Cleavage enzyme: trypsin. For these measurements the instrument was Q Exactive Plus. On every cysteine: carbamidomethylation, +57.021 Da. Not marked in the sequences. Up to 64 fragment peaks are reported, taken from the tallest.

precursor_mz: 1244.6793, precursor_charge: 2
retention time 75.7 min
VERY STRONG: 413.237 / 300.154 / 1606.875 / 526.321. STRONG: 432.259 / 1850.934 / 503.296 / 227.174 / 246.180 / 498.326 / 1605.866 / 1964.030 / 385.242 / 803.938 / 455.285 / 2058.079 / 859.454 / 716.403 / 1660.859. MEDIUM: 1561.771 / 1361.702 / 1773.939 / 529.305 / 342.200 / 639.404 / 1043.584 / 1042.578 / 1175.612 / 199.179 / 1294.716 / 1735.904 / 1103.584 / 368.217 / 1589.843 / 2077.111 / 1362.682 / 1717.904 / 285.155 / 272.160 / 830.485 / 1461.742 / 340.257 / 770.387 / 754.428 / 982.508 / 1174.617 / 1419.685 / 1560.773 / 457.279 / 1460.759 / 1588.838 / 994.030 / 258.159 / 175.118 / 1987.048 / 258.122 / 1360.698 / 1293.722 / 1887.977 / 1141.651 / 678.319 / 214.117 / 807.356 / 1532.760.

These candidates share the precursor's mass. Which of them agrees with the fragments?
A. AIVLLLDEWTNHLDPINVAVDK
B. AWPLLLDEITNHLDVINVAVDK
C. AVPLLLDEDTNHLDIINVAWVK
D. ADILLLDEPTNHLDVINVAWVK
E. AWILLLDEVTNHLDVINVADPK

Choice D (ADILLLDEPTNHLDVINVAWVK). The counts of b and y ions that match are 0 for A, 1 for B, 4 for C, 13 for D and 2 for E.

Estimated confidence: 0.99
Interpreted peaks: 199.18 is internal IL-CO | 214.12 is internal NV | 227.17 is internal IL | 246.18 is y2 | 258.12 is internal AW | 272.16 is a3 | 285.16 is internal NVA | 300.15 is b3 | 340.26 is internal ILL | 342.20 is internal DIL | 385.24 is a4 | 413.24 is b4 | 432.26 is y3 | 455.29 is internal DILL | 498.33 is a5 | 503.30 is y4 | 526.32 is b5 | 639.40 is b6 | 678.32 is internal PTNHLD | 716.40 is y6 | 754.43 is b7 | 1043.58 is y9 | 1293.72 is y11 | 1294.72 is y11 M+1 | 1560.77 is b14 | 1561.77 is b14 M+1 | 1588.84 is y14-NH3 | 1589.84 is y14-NH3 M+1 | 1605.87 is y14 | 2058.08 is y18-H2O